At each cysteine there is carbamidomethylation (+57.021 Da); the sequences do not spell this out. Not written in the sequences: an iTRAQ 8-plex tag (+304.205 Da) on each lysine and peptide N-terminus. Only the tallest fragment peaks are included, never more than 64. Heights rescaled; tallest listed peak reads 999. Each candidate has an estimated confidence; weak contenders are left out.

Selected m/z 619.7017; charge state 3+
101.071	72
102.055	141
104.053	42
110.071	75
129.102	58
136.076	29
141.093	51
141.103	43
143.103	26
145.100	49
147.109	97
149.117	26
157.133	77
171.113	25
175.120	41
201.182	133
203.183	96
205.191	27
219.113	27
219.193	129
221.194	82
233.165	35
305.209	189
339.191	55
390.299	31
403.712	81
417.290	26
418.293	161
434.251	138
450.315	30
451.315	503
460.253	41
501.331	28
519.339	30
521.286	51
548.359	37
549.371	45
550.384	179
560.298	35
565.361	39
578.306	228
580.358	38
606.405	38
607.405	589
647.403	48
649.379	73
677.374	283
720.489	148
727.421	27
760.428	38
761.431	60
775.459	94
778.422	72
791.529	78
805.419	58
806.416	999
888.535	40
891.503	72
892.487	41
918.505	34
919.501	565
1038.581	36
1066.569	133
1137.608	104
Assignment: ESGVELFAIGVK 0.99
Calculated monoisotopic mass: 1856.0869 Da; Error: -1.9 ppm; Matched intensity: 66%; Bonds covered: 11 of 11; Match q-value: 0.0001; Neutral mass: 1856.083 Da; Order taken from the database: none
Fragment annotation:
101.071	72 [?]
102.055	141 [immonium E]
104.053	42 [?]
110.071	75 [?]
129.102	58 [?]
136.076	29 [?]
141.093	51 [?]
141.103	43 [?]
143.103	26 [?]
145.100	49 [?]
147.109	97 [?]
149.117	26 [?]
157.133	77 [?]
171.113	25 [internal IG]
175.120	41 [?]
201.182	133 [?]
203.183	96 [?]
205.191	27 [?]
219.113	27 [internal FA]
219.193	129 [?]
221.194	82 [?]
233.165	35 [?]
305.209	189 [cleaved tag]
339.191	55 [?]
390.299	31 [?]
403.712	81 [?]
417.290	26 [?]
418.293	161 [?]
434.251	138 [b1]
450.315	30 [?]
451.315	503 [y1]
460.253	41 [?]
501.331	28 [?]
519.339	30 [?]
521.286	51 [b2]
548.359	37 [?]
549.371	45 [?]
550.384	179 [y2]
560.298	35 [b3-18]
565.361	39 [?]
578.306	228 [b3]
580.358	38 [?]
606.405	38 [?]
607.405	589 [y3]
647.403	48 [?]
649.379	73 [a4]
677.374	283 [b4]
720.489	148 [y4]
727.421	27 [?]
760.428	38 [?]
761.431	60 [?]
775.459	94 [?]
778.422	72 [a5]
791.529	78 [y5]
805.419	58 [?]
806.416	999 [b5]
888.535	40 [?]
891.503	72 [a6]
892.487	41 [?]
918.505	34 [?]
919.501	565 [b6]
1038.581	36 [?]
1066.569	133 [b7]
1137.608	104 [b8]

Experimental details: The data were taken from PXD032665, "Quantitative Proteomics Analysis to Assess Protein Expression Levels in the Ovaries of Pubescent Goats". Sample species: Capra hircus. The sample: strain: Anhui white goat; material: ovary; itraq mix: prepubertal and pubertal ovaries. Proteins were digested with trypsin. Mass spectrometer used: Q Exactive HF.